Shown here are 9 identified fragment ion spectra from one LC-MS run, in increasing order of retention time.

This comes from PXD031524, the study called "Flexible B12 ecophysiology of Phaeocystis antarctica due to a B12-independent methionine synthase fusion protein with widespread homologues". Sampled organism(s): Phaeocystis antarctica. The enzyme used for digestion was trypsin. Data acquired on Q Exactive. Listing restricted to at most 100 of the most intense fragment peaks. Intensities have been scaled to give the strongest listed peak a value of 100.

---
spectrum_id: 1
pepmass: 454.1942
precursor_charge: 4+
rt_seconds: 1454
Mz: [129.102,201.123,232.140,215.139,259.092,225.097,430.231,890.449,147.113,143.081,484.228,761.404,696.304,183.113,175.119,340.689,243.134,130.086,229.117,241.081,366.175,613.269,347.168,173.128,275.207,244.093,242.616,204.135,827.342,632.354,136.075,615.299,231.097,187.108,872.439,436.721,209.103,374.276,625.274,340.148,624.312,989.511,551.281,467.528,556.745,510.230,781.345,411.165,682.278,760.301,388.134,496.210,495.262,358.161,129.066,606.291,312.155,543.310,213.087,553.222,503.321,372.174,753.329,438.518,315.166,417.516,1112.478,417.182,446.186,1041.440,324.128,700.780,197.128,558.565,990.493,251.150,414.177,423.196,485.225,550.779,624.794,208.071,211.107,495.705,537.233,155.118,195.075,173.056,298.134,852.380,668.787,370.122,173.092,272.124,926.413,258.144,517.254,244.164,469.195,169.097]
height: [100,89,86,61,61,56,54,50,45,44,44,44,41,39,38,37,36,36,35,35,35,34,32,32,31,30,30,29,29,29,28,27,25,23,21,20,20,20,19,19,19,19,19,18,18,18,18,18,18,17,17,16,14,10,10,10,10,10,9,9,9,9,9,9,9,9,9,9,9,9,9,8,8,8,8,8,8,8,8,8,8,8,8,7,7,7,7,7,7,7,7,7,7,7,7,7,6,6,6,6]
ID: AAGDVSHADVMM[+15.9949]EHDGR (high)
Matched intensity: 22%
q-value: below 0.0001
Labelled peaks:
175.119,y1
232.140,y2
347.168,y3
484.228,y4
242.616,y4 2+
613.269,y5
760.301,y6
495.705,y8 2+
553.222,y9 2+
438.518,y11 3+
700.780,y12 2+
467.528,y12 3+
143.081,b2
298.134,y5-H2O 2+
696.304,y6-CH4SO
926.413,y8-CH4SO
1041.440,y9-CH4SO
1112.478,y10-CH4SO
668.787,y12-CH4SO 2+
827.342,y15-H2O 2+
Probably mixed in: IEEVEEEEVKK, 3+, precursor 454.23. Ions: y1 147.113, b2 243.134, y2 275.207, b3 372.174, y3 374.276, y4 503.321, y6 761.404, y7 890.449, y8 989.511

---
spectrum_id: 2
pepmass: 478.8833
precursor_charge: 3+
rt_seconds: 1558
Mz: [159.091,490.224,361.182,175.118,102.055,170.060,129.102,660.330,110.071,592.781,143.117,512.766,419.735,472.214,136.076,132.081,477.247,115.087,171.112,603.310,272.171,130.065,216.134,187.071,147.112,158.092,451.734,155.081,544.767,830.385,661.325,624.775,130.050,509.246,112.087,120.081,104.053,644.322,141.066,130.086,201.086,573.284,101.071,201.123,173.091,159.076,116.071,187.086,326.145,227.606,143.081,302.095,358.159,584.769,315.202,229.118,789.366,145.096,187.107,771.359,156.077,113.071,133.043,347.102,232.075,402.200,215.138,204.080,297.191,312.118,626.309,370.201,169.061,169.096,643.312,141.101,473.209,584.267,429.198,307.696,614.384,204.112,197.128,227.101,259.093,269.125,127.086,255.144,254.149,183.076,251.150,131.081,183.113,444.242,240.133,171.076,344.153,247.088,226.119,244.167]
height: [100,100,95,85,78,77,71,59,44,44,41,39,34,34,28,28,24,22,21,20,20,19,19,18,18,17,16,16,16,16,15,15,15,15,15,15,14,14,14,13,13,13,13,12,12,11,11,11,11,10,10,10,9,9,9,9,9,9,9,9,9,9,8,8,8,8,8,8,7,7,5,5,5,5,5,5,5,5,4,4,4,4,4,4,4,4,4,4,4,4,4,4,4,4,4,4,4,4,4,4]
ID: WC[+57.0215]ADVNM[+15.9949]NRPR (very high)
Matched intensity: 27%
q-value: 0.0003
Taxon: Phaeocystis antarctica
Labelled peaks:
175.118,y1
272.171,y2
402.200,y6 2+
451.734,y7 2+
509.246,y8 2+
544.767,y9 2+
624.775,y10 2+
158.092,y1-NH3
255.144,y2-NH3
370.201,y6-CH4SO 2+
419.735,y7-CH4SO 2+
477.247,y8-CH4SO 2+
512.766,y9-CH4SO 2+
592.781,y10-CH4SO 2+
473.209,precursor-NH3 3+
104.053,immonium M
112.087,immonium R-NH3
133.043,immonium C(cam)
159.091,immonium W

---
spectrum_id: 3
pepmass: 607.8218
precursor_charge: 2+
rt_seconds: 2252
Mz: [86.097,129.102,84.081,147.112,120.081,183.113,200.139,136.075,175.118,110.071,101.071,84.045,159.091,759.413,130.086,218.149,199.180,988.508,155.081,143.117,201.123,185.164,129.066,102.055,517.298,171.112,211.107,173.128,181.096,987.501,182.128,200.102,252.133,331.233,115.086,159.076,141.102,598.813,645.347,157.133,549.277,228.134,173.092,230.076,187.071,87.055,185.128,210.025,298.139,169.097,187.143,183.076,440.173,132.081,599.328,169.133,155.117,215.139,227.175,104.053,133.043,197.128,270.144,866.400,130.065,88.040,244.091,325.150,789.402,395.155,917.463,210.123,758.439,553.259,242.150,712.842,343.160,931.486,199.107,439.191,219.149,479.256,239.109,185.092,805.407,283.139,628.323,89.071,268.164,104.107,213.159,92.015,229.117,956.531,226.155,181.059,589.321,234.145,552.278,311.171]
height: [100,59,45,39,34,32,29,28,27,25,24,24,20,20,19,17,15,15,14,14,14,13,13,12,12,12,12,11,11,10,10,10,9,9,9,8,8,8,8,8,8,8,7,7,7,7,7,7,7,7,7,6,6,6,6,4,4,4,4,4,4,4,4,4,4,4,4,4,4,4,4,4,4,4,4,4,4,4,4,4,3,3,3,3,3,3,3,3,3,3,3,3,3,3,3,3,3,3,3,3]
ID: QVDNLQADLAK (very high)
Matched intensity: 45%
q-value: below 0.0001
Taxon: Phaeocystis antarctica
Labelled peaks:
147.112,y1
218.149,y2
331.233,y3
517.298,y5
645.347,y6
758.439,y7
987.501,y9
228.134,b2
343.160,b3
129.102,y1-H2O
130.086,y1-NH3
201.123,y2-NH3
628.323,y6-NH3
210.123,b2-H2O
211.107,b2-NH3
325.150,b3-H2O
439.191,b4-H2O
440.173,b4-NH3
552.278,b5-H2O
553.259,b5-NH3
866.400,b8-H2O
101.071,a1
200.139,a2
598.813,precursor-H2O 2+
84.045,immonium Q-NH3
84.081,immonium K-NH3
86.097,immonium L/I
87.055,immonium N
88.040,immonium D

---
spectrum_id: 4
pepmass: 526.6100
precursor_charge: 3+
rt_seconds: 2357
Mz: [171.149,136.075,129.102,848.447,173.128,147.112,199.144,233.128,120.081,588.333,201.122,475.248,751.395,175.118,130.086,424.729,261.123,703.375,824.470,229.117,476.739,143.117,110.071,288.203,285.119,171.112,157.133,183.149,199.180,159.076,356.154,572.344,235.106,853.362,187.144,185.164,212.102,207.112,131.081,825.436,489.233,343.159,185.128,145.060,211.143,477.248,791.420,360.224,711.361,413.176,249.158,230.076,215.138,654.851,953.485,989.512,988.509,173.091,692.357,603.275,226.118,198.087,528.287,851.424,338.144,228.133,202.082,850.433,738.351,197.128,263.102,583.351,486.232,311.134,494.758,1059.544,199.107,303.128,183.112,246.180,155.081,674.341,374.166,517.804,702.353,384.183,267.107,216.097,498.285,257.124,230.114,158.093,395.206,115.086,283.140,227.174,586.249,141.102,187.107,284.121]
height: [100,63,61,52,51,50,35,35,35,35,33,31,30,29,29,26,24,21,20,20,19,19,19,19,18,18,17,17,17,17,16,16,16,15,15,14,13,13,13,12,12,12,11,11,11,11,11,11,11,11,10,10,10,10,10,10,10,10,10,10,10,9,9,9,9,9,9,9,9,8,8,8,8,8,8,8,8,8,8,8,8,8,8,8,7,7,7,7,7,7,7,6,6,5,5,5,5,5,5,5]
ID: VVSGGTAGTPYIDNVK (very high)
Matched intensity: 41%
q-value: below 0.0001
Taxon: Phaeocystis antarctica
Labelled peaks:
147.112,y1
246.180,y2
360.224,y3
475.248,y4
588.333,y5
751.395,y6
848.447,y7
424.729,y7 2+
199.144,b2
129.102,y1-H2O
130.086,y1-NH3
988.509,y9-H2O
494.758,y9-H2O 2+
1059.544,y10-H2O
171.149,a2
198.087,internal GGT-H2O
202.082,internal SGG
212.102,internal GTA-H2O
216.097,internal GGT
230.114,internal GTA
303.128,internal SGGT
343.159,internal IDN
489.233,internal PYID
603.275,internal PYIDN
136.075,immonium Y
989.512,y9-H2O M+1

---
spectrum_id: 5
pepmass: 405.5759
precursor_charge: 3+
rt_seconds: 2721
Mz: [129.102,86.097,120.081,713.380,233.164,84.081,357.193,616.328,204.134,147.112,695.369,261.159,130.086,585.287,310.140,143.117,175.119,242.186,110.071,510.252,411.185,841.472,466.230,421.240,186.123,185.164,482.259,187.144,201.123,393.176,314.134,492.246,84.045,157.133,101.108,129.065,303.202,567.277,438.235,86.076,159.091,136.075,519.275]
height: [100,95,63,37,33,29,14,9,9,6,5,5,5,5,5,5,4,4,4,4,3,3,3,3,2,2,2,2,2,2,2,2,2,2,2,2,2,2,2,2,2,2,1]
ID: LFIKPPDTVGK (very high)
Matched intensity: 92%
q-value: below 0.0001
Labelled peaks:
147.112,y1
204.134,y2
303.202,y3
519.275,y5
616.328,y6
713.380,y7
357.193,y7 2+
841.472,y8
421.240,y8 2+
261.159,b2
129.102,y1-H2O
130.086,y1-NH3
186.123,y2-H2O
695.369,y7-H2O
233.164,a2
201.123,internal TV
242.186,internal IK
310.140,internal PPD
314.134,internal PDT
411.185,internal PPDT
438.235,internal KPPD
510.252,internal PPDTV
567.277,internal PPDTVG
84.081,immonium K-NH3
86.097,immonium L/I
101.108,immonium K
120.081,immonium F

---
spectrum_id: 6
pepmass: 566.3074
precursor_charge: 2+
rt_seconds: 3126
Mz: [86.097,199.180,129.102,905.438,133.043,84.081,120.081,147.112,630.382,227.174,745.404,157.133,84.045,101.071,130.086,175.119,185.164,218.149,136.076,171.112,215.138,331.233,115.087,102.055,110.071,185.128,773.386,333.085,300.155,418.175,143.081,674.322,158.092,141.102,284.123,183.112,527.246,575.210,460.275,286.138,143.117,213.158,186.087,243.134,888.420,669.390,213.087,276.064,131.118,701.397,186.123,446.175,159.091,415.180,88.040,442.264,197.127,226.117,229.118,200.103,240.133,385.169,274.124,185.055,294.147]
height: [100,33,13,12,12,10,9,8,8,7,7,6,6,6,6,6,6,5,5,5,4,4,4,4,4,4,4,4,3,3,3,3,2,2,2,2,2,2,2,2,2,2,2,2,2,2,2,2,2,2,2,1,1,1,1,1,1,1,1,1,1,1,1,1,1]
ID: LLC[+57.0215]DGIELAK (very high)
Matched intensity: 75%
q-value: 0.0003
Taxon: Phaeocystis antarctica
Labelled peaks:
147.112,y1
218.149,y2
331.233,y3
460.275,y4
630.382,y6
745.404,y7
905.438,y8
227.174,b2
129.102,y1-H2O
130.086,y1-NH3
442.264,y4-H2O
199.180,a2
143.117,internal GI-CO
157.133,internal LA-CO
171.112,internal GI
185.128,internal LA
215.138,internal IE-CO
243.134,internal IE
276.064,internal C[+57.0215]D
286.138,internal DGI
300.155,internal GIE
333.085,internal C[+57.0215]DG
415.180,internal DGIE
84.045,immonium E-H2O
84.081,immonium K-NH3
86.097,immonium L/I
88.040,immonium D
102.055,immonium E
133.043,immonium C(cam)

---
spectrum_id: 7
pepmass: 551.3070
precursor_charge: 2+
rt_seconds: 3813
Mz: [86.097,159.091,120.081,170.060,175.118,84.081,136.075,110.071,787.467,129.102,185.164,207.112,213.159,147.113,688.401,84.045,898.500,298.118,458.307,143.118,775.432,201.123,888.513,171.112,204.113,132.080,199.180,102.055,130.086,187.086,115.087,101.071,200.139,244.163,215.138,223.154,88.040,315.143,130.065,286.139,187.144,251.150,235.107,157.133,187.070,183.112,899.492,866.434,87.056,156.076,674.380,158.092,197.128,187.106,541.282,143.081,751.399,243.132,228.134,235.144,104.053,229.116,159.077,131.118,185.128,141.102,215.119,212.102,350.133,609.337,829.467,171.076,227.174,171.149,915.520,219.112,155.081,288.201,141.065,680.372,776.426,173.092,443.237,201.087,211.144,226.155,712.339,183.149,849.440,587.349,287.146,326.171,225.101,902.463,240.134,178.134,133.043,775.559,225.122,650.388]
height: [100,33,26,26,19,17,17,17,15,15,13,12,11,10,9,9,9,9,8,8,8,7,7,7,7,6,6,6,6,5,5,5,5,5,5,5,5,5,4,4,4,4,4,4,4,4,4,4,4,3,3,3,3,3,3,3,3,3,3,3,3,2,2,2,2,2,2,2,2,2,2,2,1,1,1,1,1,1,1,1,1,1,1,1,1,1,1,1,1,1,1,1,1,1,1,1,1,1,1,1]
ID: WQVTELAVR (very high)
Matched intensity: 38%
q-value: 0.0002
Taxon: Phaeocystis antarctica
Labelled peaks:
175.118,y1
458.307,y4
587.349,y5
688.401,y6
787.467,y7
915.520,y8
315.143,b2
158.092,y1-NH3
898.500,y8-NH3
298.118,b2-NH3
287.146,a2
84.045,immonium E-H2O
86.097,immonium L/I
101.071,immonium Q
102.055,immonium E
159.091,immonium W

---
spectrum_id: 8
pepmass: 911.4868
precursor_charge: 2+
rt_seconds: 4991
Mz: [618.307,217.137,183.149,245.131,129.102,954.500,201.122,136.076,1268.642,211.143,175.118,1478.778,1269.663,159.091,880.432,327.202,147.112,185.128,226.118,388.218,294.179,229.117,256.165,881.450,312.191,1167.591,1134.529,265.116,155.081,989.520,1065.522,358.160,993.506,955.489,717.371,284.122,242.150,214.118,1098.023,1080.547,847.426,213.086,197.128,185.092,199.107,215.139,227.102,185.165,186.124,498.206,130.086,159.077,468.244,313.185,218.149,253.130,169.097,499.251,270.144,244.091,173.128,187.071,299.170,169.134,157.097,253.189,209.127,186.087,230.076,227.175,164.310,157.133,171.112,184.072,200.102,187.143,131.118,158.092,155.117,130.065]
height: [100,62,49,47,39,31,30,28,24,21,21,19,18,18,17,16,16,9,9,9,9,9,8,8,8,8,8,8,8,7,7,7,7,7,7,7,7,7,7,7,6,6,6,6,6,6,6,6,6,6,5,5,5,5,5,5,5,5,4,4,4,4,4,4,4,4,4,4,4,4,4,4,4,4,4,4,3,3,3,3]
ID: MLVPITSSLYVPGETSK (very high)
Matched intensity: 44%
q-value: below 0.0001
Taxon: Phaeocystis antarctica
Labelled peaks:
147.112,y1
618.307,y6
717.371,y7
880.432,y8
993.506,y9
1080.547,y10
1167.591,y11
1268.642,y12
1478.778,y14
245.131,b2
129.102,y1-H2O
130.086,y1-NH3
217.137,a2
284.122,internal PGE
294.179,internal PIT-H2O
312.191,internal PIT
136.076,immonium Y

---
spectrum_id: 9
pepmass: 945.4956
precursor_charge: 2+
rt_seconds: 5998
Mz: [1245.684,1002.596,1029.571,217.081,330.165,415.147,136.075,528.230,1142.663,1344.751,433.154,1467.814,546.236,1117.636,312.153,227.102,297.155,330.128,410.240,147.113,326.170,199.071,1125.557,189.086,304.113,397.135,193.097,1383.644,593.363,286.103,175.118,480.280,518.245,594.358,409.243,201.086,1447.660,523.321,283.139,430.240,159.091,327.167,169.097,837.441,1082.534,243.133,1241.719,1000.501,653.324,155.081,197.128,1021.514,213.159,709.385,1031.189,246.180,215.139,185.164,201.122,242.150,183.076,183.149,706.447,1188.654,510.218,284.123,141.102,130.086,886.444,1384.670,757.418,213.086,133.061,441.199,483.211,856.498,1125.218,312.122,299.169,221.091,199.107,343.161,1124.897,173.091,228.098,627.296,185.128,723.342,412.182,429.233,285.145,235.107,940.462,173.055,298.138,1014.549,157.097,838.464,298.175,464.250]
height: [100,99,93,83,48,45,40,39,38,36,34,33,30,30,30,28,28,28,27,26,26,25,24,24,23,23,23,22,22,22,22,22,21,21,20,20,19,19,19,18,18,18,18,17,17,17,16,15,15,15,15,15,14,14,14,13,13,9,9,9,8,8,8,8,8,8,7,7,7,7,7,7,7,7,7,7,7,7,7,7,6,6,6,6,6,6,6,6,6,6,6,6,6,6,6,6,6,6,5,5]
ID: SESELVGADPAQLLAYVK (very high)
Matched intensity: 50%
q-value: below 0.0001
Labelled peaks:
147.113,y1
246.180,y2
409.243,y3
480.280,y4
593.363,y5
706.447,y6
1002.596,y9
1188.654,y11
1245.684,y12
1344.751,y13
217.081,b2
304.113,b3
433.154,b4
546.236,b5
130.086,y1-NH3
199.071,b2-H2O
286.103,b3-H2O
415.147,b4-H2O
528.230,b5-H2O
627.296,b6-H2O
189.086,a2
518.245,a5
284.123,internal ADP
297.155,internal PAQ
312.153,internal SEL-H2O
330.165,internal SEL
343.161,internal VGAD
410.240,internal PAQL
412.182,internal DPAQ
429.233,internal SELV
523.321,internal PAQLL
594.358,internal PAQLLA
136.075,immonium Y
Probably mixed in: GYSDPEVLPLFLEGPTR, 2+, precursor 945.49. Ions: y1 175.118, b2 221.091, y4 430.240, y9 1029.571, y11 1241.719, y13 1467.814